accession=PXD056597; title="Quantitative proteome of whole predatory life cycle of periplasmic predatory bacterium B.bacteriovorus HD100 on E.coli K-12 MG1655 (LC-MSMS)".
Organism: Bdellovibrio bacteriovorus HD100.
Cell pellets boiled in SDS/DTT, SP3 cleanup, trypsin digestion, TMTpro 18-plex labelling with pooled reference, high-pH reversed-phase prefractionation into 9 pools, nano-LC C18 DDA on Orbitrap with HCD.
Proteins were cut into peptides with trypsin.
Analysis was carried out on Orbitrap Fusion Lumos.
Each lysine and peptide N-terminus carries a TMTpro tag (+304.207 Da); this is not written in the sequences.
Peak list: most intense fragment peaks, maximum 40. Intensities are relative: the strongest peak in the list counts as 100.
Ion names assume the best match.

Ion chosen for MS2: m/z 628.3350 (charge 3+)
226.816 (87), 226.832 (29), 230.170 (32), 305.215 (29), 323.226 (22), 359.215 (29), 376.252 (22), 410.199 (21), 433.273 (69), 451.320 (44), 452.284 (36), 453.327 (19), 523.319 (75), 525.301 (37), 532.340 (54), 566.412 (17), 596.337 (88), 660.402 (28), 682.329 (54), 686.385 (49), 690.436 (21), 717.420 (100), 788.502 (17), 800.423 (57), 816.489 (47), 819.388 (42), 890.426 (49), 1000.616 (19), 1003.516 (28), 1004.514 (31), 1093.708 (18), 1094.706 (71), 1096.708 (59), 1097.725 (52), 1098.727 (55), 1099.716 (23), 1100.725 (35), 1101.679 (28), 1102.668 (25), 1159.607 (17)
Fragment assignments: b1 (433.27); b2 (532.34); b3 (660.40); b4 (717.42); b5 (816.49); b7 (1000.62); y5-CH4SO (682.33); y6-CH4SO (819.39); y7-CH4SO (890.43); y8-CH4SO (1003.52); y10-CH4SO (1159.61); tag ion (305.22); y8-CH4SO 13C (1004.51)
Best hit: QVQGVLAHNFYM(+15.99)R
Probability correct: 99%
Elemental formula: C78[13C]7H132N22[15N]2O22S | Mass error: -0.7 ppm | Explained intensity: 35% | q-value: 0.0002 | Protein: Xaa-Pro aminopeptidase (pepP, Q6MR92) | Residues: 211-223 | Organism: Bdellovibrio bacteriovorus